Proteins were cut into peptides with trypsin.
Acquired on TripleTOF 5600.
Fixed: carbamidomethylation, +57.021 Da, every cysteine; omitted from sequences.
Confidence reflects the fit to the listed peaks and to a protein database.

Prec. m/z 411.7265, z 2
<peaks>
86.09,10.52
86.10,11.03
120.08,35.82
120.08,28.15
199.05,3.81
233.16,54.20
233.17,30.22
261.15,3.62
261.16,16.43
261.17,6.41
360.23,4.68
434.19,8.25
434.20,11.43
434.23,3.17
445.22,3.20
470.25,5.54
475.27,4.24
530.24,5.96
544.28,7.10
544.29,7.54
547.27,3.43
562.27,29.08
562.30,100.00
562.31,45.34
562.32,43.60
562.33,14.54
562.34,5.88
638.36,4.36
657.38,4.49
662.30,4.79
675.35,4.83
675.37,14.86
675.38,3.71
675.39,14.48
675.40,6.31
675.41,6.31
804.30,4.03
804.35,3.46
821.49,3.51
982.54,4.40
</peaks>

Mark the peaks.
ion	m/z
y5	562.30
a2	233.16
F immonium	120.08
b2	261.16
L/I immonium	86.10
y5-H2O	544.28
y3	360.23
y4	475.27
y6	675.38
b4-H2O	445.22

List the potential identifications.
FISDRGK
ID confidence: 95%